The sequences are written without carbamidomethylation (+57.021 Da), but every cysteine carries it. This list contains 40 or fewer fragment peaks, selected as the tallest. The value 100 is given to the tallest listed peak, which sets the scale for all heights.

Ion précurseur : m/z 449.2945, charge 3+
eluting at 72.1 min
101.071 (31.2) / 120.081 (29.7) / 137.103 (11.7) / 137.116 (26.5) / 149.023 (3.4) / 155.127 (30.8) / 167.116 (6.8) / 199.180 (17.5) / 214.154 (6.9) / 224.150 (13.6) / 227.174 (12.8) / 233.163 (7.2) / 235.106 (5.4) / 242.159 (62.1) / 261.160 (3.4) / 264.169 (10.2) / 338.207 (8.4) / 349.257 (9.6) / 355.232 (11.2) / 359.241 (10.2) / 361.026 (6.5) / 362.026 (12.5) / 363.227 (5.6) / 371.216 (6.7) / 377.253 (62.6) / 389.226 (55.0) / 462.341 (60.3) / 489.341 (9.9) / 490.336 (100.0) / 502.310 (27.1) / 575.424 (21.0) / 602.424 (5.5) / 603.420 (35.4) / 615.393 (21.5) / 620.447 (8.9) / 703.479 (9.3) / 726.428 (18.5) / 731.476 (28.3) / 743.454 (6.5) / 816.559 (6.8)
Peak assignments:
ion	m/z
y1 +K(+8.01)	155.127
y2 +S	242.159
y3 +F	389.226
y4 +I	502.310
y5 +L	615.393
y6 +Q	743.454
b2 +R(+10.01)P	264.169
b3 +L	377.253
b4 +I	490.336
b5 +L	603.420
b6 +Q	731.476
y1-H2O	137.116
y2-H2O	224.150
y3-H2O	371.216
y6-NH3	726.428
y6-H2O^2	363.227
b3-H2O	359.241
a3	349.257
a4	462.341
a5	575.424
a6	703.479
int. LI-CO	199.180
int. LI	227.174
int. IF-CO	233.163
int. FS	235.106
int. IF	261.160
int. ILQ	355.232
imm. Q	101.071
imm. F	120.081
Candidate peptides:
- R(+10.01)PLILQLIFSK(+8.01), 0.99
Chemical formula: C52[13C]12H110N10[15N]6O14 | Monoisotopic mass: 1344.8612 Da | Mass error: +0.3 ppm | Backbone bonds with an ion: 9 of 10 | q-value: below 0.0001 | Order not fixed by the main ion series: R1-P2

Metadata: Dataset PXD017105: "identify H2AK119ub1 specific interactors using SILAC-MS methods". The sample was obtained from Homo sapiens. Enzyme: trypsin. Fragmentation: HCD; instrument: Q Exactive.